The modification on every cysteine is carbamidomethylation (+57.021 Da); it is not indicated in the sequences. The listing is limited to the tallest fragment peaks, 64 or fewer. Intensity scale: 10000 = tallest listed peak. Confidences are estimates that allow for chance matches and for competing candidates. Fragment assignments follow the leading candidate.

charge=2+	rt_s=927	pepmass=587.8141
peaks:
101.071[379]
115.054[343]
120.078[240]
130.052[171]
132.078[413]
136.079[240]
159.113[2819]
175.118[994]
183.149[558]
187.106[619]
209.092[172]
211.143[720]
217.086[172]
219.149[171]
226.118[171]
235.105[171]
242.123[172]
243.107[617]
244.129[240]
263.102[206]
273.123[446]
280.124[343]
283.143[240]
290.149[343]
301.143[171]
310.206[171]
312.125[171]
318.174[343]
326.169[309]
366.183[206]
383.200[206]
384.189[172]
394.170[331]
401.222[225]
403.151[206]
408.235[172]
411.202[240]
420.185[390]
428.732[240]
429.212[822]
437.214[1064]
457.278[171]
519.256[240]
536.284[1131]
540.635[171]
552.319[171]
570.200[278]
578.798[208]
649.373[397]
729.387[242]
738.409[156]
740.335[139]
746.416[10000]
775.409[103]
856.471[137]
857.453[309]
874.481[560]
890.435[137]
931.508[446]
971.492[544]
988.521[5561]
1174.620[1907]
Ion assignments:
- 175.12: y1+ +R
- 290.15: y2+ +D
- 437.21: y3+ +F
- 536.28: y4+ +V
- 649.37: y5+ +I
- 746.42: y6+ +P
- 874.48: y7+ +Q
- 931.51: y8+ +G
- 988.52: y9+ +G
- 187.11: b2+ +SV
- 244.13: b3+ +G
- 429.21: b5+ +GQ
- 738.41: b8+ +PIV
- 273.12: y2-NH3+
- 420.19: y3-NH3+
- 519.26: y4-NH3+
- 729.39: y6-NH3+
- 856.47: y7-H2O+
- 857.45: y7-NH3+
- 428.73: y7-H2O++
- 971.49: y9-NH3+
- 226.12: b3-H2O+
- 283.14: b4-H2O+
- 411.20: b5-H2O+
- 159.11: a2+
- 578.80: prec-H2O++
- 1174.62: prec+
- 183.15: internal-PI-CO
- 211.14: internal-PI
- 243.11: internal-GGQ
- 263.10: internal-FD
- 457.28: internal-PIVF
- 101.07: Q immonium
- 120.08: F immonium
First choice: SVGGQPIVFDR
Match probability: 99%
Modifications: none | Precursor mass error: -0.5 ppm | Matched intensity: 85% | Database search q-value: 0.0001 | Neutral mass: 1173.614 Da | Stretches of unproven order: S1-V2

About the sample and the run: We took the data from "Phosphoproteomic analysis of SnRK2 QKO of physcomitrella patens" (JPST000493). Recorded for this sample: organism: Physcomitrella patens. Proteolytic enzyme: trypsin. Analysis was carried out on TripleTOF 5600.